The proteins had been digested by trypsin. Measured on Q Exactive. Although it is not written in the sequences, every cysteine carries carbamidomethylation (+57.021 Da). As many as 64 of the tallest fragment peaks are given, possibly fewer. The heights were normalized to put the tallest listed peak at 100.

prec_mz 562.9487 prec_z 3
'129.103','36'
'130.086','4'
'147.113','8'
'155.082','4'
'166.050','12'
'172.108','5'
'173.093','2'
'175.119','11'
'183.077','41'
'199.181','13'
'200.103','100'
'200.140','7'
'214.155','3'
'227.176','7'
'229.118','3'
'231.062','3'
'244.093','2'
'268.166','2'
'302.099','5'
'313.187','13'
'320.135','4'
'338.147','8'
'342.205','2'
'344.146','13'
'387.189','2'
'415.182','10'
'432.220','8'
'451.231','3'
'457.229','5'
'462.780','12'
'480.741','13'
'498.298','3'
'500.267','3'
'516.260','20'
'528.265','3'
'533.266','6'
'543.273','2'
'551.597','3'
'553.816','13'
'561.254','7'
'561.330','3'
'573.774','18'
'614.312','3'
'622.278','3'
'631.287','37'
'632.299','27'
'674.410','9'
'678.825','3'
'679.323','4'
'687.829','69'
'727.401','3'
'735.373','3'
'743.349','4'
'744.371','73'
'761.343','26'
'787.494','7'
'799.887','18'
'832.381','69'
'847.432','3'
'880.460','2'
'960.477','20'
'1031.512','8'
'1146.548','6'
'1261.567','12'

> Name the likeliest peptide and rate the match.
AQILDDAKAEAEQER
Estimated confidence: firm, 99%

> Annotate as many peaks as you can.
b2 = 200.10; y13^2 = 744.37; y12^2 = 687.83; y7 = 832.38; b2-NH3 = 183.08; y11^2 = 631.29; y5 = 632.30; y6 = 761.34; y9^2 = 516.26; y8 = 960.48; y10^2 = 573.77; y14-NH3^2 = 799.89; y8^2 = 480.74; internal-IL-CO = 199.18; b3 = 313.19; internal-LDD = 344.15; y11 = 1261.57; y1 = 175.12; internal-LDDA = 415.18; y3 = 432.22; y9 = 1031.51; internal-AK = 200.14; internal-IL = 227.18; y10 = 1146.55; a2 = 172.11; internal-DDA = 302.10; internal-ILDD = 457.23; y12-H2O^2+i = 679.32; y11-H2O^2 = 622.28; y12-H2O^2 = 678.83; internal-LD = 229.12; internal-DD = 231.06; y13-H2O^2 = 735.37; internal-ILD = 342.21

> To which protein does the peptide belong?
ATP synthase subunit b (atpF, Q7NA90), residues 84 to 98.

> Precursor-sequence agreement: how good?
The calculated m/z comes out at 562.9480, for an error of +1.3 ppm.